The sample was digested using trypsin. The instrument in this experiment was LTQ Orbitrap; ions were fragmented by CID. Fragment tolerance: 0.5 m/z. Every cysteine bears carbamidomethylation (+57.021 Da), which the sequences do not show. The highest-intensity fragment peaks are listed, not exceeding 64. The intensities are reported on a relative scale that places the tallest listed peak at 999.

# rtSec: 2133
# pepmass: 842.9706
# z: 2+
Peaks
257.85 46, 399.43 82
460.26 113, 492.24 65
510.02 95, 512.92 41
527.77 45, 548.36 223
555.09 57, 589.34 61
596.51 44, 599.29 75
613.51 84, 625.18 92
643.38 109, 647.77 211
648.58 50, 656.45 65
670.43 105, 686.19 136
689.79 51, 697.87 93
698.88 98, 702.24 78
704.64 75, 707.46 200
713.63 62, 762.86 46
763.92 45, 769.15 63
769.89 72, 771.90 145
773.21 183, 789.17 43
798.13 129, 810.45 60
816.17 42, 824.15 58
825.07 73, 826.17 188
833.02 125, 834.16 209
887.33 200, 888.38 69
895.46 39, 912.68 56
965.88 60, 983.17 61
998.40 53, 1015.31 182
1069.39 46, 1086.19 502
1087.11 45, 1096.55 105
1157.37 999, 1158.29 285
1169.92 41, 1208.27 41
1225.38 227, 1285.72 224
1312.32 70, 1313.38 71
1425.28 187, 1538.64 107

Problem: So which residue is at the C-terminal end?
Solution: Residue: lysine (K).

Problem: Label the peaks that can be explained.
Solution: 460.26 y4 | 589.34 y5 +E | 702.24 y6 +L | 773.21 y7 +A | 887.33 y8 +N | 1015.31 y9 +Q | 1086.19 y10 +A | 1157.37 y11 +A | 1285.72 y12 +K | 643.38 y12(2+) | 707.46 y13(2+) +Q | 771.90 y14(2+) +E | 599.29 b6 | 798.13 b8 +AQ | 399.43 b8(2+) | 983.17 b10 +NA | 1096.55 b11 +L | 1225.38 b12 +E | 1312.32 b13 +S | 1425.28 b14 +L | 1538.64 b15 +I | 998.40 y9-NH3 | 1069.39 y10-NH3 | 510.02 b5-H2O | 1208.27 b12-NH3 | 888.38 y8+i | 1087.11 y10+i | 1158.29 y11+i | 1313.38 b13+i

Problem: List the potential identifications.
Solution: AAEQKAAQNALESLIK, confident

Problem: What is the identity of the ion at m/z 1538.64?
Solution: That's b15 at m/z 1538.64, in other words the first 15 residues (AAEQKAAQNALESLI), charge 1+.

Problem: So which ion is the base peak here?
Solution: At m/z 1157.37 the ion is y11, which denotes the last 11 residues (AAQNALESLIK), charge 1+.

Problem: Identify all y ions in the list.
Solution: y4, y5, y6, y7, y8, y9, y10, y11, y12, y13 and y14.